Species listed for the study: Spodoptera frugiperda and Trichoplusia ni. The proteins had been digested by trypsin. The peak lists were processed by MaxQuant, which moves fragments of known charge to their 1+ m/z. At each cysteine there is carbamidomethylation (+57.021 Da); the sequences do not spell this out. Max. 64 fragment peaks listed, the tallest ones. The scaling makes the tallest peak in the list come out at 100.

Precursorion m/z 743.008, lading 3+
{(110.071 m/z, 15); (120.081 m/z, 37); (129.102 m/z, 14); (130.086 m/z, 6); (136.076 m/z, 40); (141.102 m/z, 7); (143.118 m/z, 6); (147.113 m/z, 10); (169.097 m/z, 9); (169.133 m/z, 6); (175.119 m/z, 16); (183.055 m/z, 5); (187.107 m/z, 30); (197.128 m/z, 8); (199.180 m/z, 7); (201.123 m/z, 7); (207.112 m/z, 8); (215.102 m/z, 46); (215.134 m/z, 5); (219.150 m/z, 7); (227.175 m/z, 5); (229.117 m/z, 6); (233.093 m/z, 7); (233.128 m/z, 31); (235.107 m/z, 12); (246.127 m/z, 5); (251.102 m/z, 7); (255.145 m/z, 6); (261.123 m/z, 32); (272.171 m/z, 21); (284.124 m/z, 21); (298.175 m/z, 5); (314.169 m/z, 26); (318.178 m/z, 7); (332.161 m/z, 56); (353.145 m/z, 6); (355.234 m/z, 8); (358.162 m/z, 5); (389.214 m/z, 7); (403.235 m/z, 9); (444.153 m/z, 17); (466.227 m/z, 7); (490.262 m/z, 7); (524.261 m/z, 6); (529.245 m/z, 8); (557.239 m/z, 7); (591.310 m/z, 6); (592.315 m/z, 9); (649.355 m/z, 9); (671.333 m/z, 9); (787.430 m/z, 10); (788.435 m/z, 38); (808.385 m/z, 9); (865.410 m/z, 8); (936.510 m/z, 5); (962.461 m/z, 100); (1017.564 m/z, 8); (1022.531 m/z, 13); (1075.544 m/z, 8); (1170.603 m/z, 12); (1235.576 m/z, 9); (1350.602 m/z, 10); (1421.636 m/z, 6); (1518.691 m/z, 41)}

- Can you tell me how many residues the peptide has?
  18 residues in total.

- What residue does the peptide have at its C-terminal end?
  It is arginine (R).

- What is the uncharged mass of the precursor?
  Taking the proton mass 1.00728 off the m/z and then multiplying by 3 gives 2226.002 Da.

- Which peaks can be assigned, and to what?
  y1 +R 175.119; y3 +YW 524.261; y4 +F 671.333; y5 +H 808.385; y6 +G 865.410; y7 +P 962.461; y8 +L 1075.544; y9 +C 1235.576; y10 +D 1350.602; y11 +A 1421.636; y12 +P 1518.691; a2 251.102; internal PAD 284.124; internal PYA 332.161; internal PADC 444.153; internal PADCL 557.239; imm. H 110.071; imm. F 120.081; imm. Y 136.076

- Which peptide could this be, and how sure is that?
  YDPYAVPADCLPGHFYWR, very high, 99%

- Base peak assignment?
  m/z 962.461: y7, the last 7 residues (PGHFYWR), charge 1+.

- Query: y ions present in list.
  y1, y3, y4, y5, y6, y7, y8, y9, y10, y11 and y12.

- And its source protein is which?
  Sortilin-related receptor (LOC118267786, A0A9R0D2J0, Spodoptera frugiperda), residues 884 to 901; the same sequence is also encoded elsewhere (other genes: 1).

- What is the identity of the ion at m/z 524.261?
  For m/z 524.261, the assignment is y3: the last 3 residues (YWR), charge 1+.